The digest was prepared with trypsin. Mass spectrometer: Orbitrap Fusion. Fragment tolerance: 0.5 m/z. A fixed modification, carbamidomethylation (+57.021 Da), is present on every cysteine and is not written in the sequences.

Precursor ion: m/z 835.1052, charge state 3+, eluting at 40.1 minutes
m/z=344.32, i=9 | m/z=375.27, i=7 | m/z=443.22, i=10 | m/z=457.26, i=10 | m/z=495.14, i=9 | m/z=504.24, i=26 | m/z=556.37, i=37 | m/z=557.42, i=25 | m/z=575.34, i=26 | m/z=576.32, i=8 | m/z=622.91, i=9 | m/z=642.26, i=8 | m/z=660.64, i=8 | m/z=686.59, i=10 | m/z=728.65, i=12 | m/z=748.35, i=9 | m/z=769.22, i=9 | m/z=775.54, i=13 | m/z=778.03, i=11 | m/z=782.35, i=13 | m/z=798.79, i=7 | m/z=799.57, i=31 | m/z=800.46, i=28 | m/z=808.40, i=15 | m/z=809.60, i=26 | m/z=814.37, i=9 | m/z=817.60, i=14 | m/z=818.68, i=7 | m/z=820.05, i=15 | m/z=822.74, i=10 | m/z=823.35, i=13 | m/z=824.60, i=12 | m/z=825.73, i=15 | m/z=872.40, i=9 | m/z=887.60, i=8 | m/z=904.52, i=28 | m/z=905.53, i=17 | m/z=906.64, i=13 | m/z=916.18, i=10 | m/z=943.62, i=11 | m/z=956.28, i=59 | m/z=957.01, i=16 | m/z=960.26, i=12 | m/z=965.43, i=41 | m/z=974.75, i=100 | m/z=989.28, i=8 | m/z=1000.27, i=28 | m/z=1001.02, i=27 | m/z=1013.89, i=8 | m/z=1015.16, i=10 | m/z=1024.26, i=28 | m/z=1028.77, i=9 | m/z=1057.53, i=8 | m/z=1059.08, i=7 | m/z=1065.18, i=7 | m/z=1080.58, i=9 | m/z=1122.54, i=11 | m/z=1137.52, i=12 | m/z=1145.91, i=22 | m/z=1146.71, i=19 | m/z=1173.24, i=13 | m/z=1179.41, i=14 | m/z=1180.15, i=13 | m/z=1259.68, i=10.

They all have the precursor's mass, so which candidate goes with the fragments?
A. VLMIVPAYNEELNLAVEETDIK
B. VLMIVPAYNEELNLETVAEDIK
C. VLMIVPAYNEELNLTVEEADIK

B, that is, VLMIVPAYNEELNLETVAEDIK. Match counts for b and y ions: 12 for A, 15 for B and 13 for C.

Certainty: 0.99
Fragment annotation: 344.32 b3+; 375.27 y3+; 457.26 b4+; 504.24 y4+; 556.37 b5+; 575.34 y5+; 576.32 y5+ 13C; 622.91 y11++; 775.54 y7+; 887.60 b8+; 904.52 y8+; 905.53 y8+ 13C; 956.28 b17-H2O++; 965.43 b17++; 974.75 y17++; 1001.02 b18++; 1024.26 y18++; 1065.18 b19++; 1080.58 y19++; 1122.54 b20++; 1179.41 b21++; 1259.68 b11+